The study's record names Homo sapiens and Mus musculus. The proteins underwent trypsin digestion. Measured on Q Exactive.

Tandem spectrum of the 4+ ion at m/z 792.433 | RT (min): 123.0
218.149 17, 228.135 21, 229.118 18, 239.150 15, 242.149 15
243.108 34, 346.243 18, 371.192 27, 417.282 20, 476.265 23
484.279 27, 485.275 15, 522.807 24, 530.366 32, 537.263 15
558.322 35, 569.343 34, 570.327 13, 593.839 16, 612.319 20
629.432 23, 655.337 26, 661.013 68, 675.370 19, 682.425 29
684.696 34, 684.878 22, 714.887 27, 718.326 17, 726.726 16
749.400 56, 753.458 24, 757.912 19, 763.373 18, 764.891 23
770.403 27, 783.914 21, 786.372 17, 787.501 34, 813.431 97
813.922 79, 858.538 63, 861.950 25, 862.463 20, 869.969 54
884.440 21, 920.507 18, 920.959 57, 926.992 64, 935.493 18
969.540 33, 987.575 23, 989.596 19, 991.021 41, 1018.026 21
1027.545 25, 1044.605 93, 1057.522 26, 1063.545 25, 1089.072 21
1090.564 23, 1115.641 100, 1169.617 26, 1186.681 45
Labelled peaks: y(2) 218.149, y(3) 346.243, y(4) 417.282, y(5) 530.366, y(6) 629.432, y(8) 787.501, y(9) 858.538, y(10) 987.575, y(11) 1044.605, y(11)^2 522.807, y(12) 1115.641, y(12)^2 558.322, y(13) 1186.681, y(13)^2 593.839, y(15)^2 714.887, y(19)^2 935.493, b(5) 569.343, b(6) 682.425, b(7) 753.458, b(9) 969.540, b(9)^2 485.275, b(11) 1169.617, b(13)^2 684.878, b(14)^2 749.400, b(15)^2 813.431, b(16)^2 869.969, b(17)^2 926.992, b(18)^2 991.021, b(18)^3 661.013, b(19)^3 684.696, b(21)^2 1090.564, b(22)^3 770.403, b(2)-H2O 239.150, b(9)-H2O^2 476.265, b(19)-NH3^2 1018.026, int(IN) 228.135, int(QI) 242.149, int(NQ) 243.108, int(EQI) 371.192
Match: KQAQILASEAEKAEQINQAAGEASAVLAKAK
Match confidence: 99%
Monoisotopic mass: 3165.6994 Da
Explained intensity: 70%
Precursor neutral mass: 3165.703 Da
Order not shown by the fragments: K1-I5, S8-E9, A10-E11, S24-A25, A30-K31